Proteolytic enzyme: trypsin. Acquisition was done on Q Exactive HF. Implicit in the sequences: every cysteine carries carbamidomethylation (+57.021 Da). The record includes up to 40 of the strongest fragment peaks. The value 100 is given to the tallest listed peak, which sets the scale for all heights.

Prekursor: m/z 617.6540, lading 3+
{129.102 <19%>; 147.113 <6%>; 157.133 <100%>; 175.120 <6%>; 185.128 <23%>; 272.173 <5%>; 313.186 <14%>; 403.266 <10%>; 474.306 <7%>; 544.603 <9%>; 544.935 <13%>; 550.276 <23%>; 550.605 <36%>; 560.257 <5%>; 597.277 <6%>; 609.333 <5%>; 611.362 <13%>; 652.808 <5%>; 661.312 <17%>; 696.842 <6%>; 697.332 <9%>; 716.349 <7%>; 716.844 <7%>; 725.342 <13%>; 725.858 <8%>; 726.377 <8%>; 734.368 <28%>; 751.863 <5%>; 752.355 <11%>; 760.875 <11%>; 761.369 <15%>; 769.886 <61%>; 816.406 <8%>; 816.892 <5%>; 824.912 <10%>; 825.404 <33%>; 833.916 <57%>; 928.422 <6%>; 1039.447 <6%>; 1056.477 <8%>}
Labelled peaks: 147.11: y1 +K | 403.27: y4 +GKA | 474.31: y5 +A | 611.36: y6 +H | 734.37: y14 2+ | 769.89: y15 2+ +A | 833.92: y16 2+ +Q | 185.13: b2 +AI | 313.19: b3 +Q | 129.10: y1-H2O | 725.86: y14-NH3 2+ | 760.88: y15-H2O 2+ | 761.37: y15-NH3 2+ | 824.91: y16-H2O 2+ | 825.40: y16-NH3 2+ | 157.13: a2
Interpretation: AIQAGNGIRDEDHAGKAK (prob. 0.90)
Calculated monoisotopic mass: 1849.9395 Da
Precursor mass error: +0.4 ppm
Residues whose order the peaks leave open: A1-I2, G5-D12, G15-A17